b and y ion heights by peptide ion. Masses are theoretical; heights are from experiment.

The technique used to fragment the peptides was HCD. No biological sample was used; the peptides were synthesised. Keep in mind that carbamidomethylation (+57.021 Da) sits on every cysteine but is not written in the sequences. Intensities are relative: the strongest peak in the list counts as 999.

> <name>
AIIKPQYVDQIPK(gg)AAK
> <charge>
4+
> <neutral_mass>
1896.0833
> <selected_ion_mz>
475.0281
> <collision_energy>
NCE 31
M/Z,relative abundance,Ion
147.11,30,y1
185.13,130,b2
218.15,20,y2
289.19,30,y3
298.21,20,b3
314.69,250,y5^2
407.74,40,b7^2
457.28,20,b8^2
514.79,30,b9^2
531.32,60,y4
628.38,999,y5
651.42,50,b6
736.40,40,y12^2
741.46,30,y6
800.45,10,y13^2
814.48,130,b7
869.52,10,y7
913.55,40,b8
984.55,20,y8
1028.58,50,b9
1156.64,10,b10

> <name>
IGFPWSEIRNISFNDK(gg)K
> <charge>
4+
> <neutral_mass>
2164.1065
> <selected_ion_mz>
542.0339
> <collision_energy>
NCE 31
M/Z,relative abundance,Ion
147.11,80,y1
171.11,160,b2
318.18,80,b3
389.25,240,y2
415.23,30,b4
504.28,130,y3
600.81,80,b10^2
601.31,100,b5
616.65,999,y14^3
618.32,260,y4
657.35,50,b11^2
665.67,60,y15^3
674.87,110,y10^2
700.87,20,b12^2
739.39,130,y11^2
765.39,140,y5
774.40,100,b13^2
782.91,699,y12^2
817.39,20,b7
852.42,90,y6
875.95,390,y13^2
924.47,200,y14^2
1079.55,20,y8

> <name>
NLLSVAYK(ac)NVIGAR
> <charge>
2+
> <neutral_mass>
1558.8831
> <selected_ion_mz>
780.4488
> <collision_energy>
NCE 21
M/Z,relative abundance,Ion
175.12,160,y1
228.13,320,b2
246.16,100,y2
303.18,649,y3
341.22,509,b3
416.26,280,y4
428.25,190,b4
515.33,60,y5
517.29,20,y9^2
527.32,90,b5
566.83,30,y10^2
598.36,200,b6
610.34,60,y11^2
629.37,350,y6
657.87,20,b12^2
666.89,310,y12^2
723.43,30,y13^2
761.42,50,b7
799.48,310,y7
931.52,100,b8
962.54,649,y8
1033.58,999,y9
1045.57,40,b9
1132.65,260,y10
1144.64,200,b10
1219.68,699,y11
1257.72,220,b11
1314.74,40,b12
1332.76,170,y12
1385.78,60,b13

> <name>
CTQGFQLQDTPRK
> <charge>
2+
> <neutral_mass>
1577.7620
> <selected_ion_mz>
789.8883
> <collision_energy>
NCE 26
M/Z,relative abundance,Ion
147.11,89,y1
262.09,119,b2
390.14,209,b3
400.27,358,y3
447.17,119,b4
501.31,731,y4
594.23,119,b5
616.34,298,y5
659.35,775,y11^2
709.87,298,y12^2
722.29,224,b6
744.40,641,y6
835.38,119,b7
857.48,507,y7
963.44,75,b8
985.54,522,y8
1078.46,224,b9
1132.61,268,y9
1189.63,999,y10
1317.69,328,y11

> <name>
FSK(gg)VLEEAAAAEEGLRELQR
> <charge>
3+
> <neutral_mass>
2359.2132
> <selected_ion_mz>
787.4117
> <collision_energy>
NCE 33
M/Z,relative abundance,Ion
175.12,120,y1
235.11,30,b2
416.26,40,y3
436.26,60,y7^2
477.25,140,b3
500.78,60,y8^2
576.31,100,b4
600.82,20,y10^2
636.34,60,y11^2
671.86,70,y12^2
689.40,20,b5
707.38,200,y13^2
771.90,260,y14^2
836.42,440,y15^2
892.96,999,y16^2
942.49,559,y17^2
947.48,20,b7
1063.56,80,y18^2
1107.08,20,y19^2

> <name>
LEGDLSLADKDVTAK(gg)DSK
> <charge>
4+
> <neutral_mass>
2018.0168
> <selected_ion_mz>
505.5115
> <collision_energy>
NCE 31
M/Z,relative abundance,Ion
147.11,140,y1
234.14,649,y2
243.13,519,b2
296.16,30,y4^2
300.16,70,b3
331.68,50,y5^2
349.17,240,y3
382.20,90,y6^2
415.18,260,b4
431.74,30,y7^2
468.92,10,y12^3
528.27,120,b5
535.62,10,y14^3
553.30,210,y9^2
573.96,20,y15^3
579.29,180,b11^2
591.31,400,y4
610.81,290,y10^2
615.30,140,b6
628.82,20,b12^2
646.33,999,y11^2
662.35,509,y5
702.87,599,y12^2
728.38,60,b7
746.39,769,y13^2
763.39,490,y6
802.93,90,y14^2
860.44,60,y15^2
862.46,130,y7
888.95,40,y16^2
977.49,160,y8
1105.58,20,y9
1157.57,40,b11
1220.61,30,y10

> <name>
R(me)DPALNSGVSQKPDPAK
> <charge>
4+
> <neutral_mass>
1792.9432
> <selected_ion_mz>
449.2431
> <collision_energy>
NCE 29
M/Z,relative abundance,Ion
147.11,90,y1
218.15,40,y2
284.17,20,b5^2
286.15,180,b2
315.20,509,y3
341.19,30,b6^2
383.20,250,b3
430.23,20,y4
435.74,130,y8^2
454.24,999,b4
485.27,40,y9^2
513.78,130,y10^2
527.28,200,y5
557.30,220,y11^2
567.32,250,b5
614.32,190,y12^2
655.38,70,y6
670.86,30,y13^2
681.37,80,b6
783.44,30,y7
825.42,20,b8
870.47,180,y8
969.54,20,y9
1026.56,30,y10

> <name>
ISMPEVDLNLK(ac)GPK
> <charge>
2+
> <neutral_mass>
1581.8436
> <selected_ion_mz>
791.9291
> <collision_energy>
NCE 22
M/Z,relative abundance,Ion
201.12,20,b2
301.19,40,y3
332.16,10,b3
471.29,20,y4
558.26,10,b5
626.35,999,y11^2
657.33,20,b6
691.87,320,y12^2
698.42,30,y6
735.39,20,y13^2
772.35,10,b7
811.50,30,y7
926.53,90,y8
1025.60,50,y9
1154.64,30,y10
1251.69,250,y11
1282.67,20,b11
1382.73,10,y12

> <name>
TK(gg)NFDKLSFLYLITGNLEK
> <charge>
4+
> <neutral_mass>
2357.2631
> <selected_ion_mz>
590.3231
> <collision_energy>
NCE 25
M/Z,relative abundance,Ion
147.11,30,y1
276.16,30,y2
331.18,120,y6^2
344.19,100,b2
387.72,70,y7^2
389.24,20,y3
444.26,20,y8^2
481.26,30,b7^2
503.28,20,y4
524.77,20,b8^2
560.30,350,y5
582.34,20,y10^2
598.31,70,b9^2
600.33,30,b14^3
619.34,20,b15^3
654.85,210,b10^2
661.35,999,y6
736.38,539,b11^2
774.44,410,y7
792.92,480,b12^2
848.43,40,b6
849.47,60,b13^2
887.52,90,y8
961.51,40,b7
1048.54,30,b8
1050.58,20,y9
1195.61,20,b9
1308.69,30,b10

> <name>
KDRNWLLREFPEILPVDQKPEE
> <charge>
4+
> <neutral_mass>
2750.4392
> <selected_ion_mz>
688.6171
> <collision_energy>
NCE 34
M/Z,relative abundance,Ion
148.06,20,y1
374.16,110,y3
453.58,20,b10^3
471.23,400,y8^2
502.25,60,y4
527.77,30,y9^2
528.95,80,b12^3
606.34,20,b9^2
630.31,50,y5
679.87,60,b10^2
728.40,20,b11^2
745.34,120,y6
792.92,999,b12^2
844.40,50,y7
849.46,460,b13^2
906.00,230,b14^2
941.46,180,y8

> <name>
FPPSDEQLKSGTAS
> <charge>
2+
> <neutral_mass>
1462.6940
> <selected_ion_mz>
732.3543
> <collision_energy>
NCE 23
M/Z,relative abundance,Ion
245.13,400,b2
610.29,400,y12^2
658.82,999,y13^2
679.83,200,b13^2
1219.58,699,y12

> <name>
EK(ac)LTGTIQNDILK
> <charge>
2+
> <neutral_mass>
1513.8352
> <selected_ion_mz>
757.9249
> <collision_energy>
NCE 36
M/Z,relative abundance,Ion
147.11,210,y1
260.20,270,y2
300.16,999,b2
373.28,160,y3
413.24,280,b3
488.31,180,y4
514.27,30,b9^2
602.35,360,y5
843.49,260,y7
944.54,170,y8
1001.56,579,y9
1102.61,689,y10
1215.69,330,y11

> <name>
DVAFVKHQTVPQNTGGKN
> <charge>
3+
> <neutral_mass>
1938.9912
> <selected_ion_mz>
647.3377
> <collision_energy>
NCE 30
M/Z,relative abundance,Ion
133.06,70,y1
215.10,539,b2
261.16,30,y2
286.14,330,b3
318.18,40,y3
375.20,50,y4
408.20,619,y8^2
433.21,100,b4
457.74,30,y9^2
463.25,90,b8^2
476.25,60,y5
513.77,180,b9^2
532.28,40,b5
563.31,150,b10^2
572.29,10,y11^2
590.29,130,y6
640.82,60,y12^2
704.87,70,y13^2
718.35,40,y7
754.40,120,y14^2
783.41,10,b14^2
797.43,60,b7
815.40,999,y8
827.94,190,y15^2
863.46,390,y16^2
904.48,20,b17^2
914.47,60,y9
925.49,20,b8
1015.52,40,y10
1026.54,20,b9
1125.61,130,b10
1143.58,10,y11
1280.63,20,y12